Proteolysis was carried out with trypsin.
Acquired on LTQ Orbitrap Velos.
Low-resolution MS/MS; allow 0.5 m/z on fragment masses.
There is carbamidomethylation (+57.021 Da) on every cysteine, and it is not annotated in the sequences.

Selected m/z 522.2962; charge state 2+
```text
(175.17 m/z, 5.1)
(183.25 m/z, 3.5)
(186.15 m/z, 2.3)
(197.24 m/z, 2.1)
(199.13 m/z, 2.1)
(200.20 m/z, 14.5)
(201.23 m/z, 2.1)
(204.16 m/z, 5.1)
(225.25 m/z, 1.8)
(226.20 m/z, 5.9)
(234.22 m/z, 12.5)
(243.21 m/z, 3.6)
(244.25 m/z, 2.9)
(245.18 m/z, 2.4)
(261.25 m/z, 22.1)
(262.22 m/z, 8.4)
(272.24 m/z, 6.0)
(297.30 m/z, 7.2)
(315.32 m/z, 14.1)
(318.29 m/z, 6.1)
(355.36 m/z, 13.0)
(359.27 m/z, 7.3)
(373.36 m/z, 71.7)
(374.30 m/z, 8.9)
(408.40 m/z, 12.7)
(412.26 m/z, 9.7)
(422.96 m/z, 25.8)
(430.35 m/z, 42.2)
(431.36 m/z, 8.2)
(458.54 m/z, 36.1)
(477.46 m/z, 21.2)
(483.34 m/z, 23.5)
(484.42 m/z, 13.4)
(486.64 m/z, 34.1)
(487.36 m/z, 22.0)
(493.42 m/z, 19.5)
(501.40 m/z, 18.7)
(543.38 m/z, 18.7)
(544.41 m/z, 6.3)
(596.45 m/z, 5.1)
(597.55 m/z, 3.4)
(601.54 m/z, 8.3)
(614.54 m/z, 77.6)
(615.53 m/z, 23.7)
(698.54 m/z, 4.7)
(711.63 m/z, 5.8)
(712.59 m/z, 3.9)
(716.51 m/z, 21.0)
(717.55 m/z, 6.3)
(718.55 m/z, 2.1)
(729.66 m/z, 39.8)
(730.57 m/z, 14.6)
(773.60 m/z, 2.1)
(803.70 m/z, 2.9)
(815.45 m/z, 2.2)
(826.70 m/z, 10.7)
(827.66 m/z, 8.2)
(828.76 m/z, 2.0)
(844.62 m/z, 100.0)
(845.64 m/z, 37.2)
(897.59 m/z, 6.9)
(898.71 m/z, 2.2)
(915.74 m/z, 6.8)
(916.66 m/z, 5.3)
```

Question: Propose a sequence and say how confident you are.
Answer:
* AKDDLPTRK	99%

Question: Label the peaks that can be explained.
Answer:
m/z 844.62: y7
m/z 614.54: y5
m/z 430.35: b4
m/z 729.66: y6
m/z 845.64: y7 isotope
m/z 422.96: y7(2+)
m/z 615.53: y5 isotope
m/z 483.34: y4-H2O
m/z 501.40: y4
m/z 543.38: b5
m/z 730.57: y6 isotope
m/z 200.20: b2
m/z 315.32: b3
m/z 412.26: b4-H2O
m/z 431.36: b4 isotope
m/z 297.30: b3-H2O
m/z 897.59: b8
m/z 544.41: b5 isotope
m/z 711.63: y6-H2O
m/z 596.45: y5-H2O
m/z 183.25: b2-NH3
m/z 898.71: b8 isotope